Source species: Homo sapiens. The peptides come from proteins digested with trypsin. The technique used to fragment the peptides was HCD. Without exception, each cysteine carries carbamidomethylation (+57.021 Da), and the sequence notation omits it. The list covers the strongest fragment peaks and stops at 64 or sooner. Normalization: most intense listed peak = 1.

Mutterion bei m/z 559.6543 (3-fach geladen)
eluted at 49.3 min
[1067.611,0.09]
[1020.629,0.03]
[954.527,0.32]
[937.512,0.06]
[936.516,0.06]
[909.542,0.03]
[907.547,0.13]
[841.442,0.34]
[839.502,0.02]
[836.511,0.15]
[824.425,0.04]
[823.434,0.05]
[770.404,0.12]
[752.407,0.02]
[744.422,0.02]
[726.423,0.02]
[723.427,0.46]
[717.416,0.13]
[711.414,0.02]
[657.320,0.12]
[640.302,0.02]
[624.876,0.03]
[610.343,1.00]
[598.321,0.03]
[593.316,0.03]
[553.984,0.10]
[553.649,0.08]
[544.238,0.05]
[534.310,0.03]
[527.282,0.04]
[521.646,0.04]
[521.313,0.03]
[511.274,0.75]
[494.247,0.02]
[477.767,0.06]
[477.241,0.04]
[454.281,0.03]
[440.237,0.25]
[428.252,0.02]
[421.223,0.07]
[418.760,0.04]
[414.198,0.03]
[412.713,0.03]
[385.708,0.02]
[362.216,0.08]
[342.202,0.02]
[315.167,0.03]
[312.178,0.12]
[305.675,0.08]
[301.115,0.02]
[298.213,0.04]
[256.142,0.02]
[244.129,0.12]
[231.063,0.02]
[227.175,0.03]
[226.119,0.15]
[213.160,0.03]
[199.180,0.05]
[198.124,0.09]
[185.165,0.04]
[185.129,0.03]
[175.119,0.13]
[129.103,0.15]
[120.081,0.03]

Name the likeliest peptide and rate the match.
N(deam)KGQDLLALIVAQHR (prob. 90%) or KN(deam)GQDLLALIVAQHR (prob. 5%)
These differ by one swap of neighbours.

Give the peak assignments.
175.12 (y1) | 185.13 (int. LA) | 185.17 (int. IV-CO) | 199.18 (int. LL-CO) | 213.16 (int. IV) | 226.12 (b2-H2O) | 227.18 (int. LL) | 244.13 (b2) | 256.14 (y4^2+) | 298.21 (int. LLA) | 301.12 (int. GQD) | 305.68 (y5^2+) | 312.18 (y2) | 342.20 (int. DLL) | 362.22 (y6^2+) | 385.71 (b7^2+) | 412.71 (b8-NH3^2+) | 414.20 (int. GQDL) | 418.76 (y7^2+) | 421.22 (b8^2+) | 440.24 (y3) | 454.28 (y8^2+) | 477.77 (b9^2+) | 494.25 (y4-NH3) | 511.27 (y4) | 521.31 (y14^3+) | 521.65 (y14^3+ iso1) | 534.31 (b10^2+) | 544.24 (b5) | 553.65 (precursor-H2O^3+) | 553.98 (precursor-NH3^3+) | 593.32 (y5-NH3) | 610.34 (y5) | 624.88 (y11^2+) | 657.32 (b6) | 717.42 (y13^2+) | 723.43 (y6) | 770.40 (b7) | 823.43 (b8-H2O) | 836.51 (y7) | 841.44 (b8) | 907.55 (y8) | 936.52 (b9-H2O) | 937.51 (b9-H2O iso1) | 954.53 (b9) | 1020.63 (y9) | 1067.61 (b10)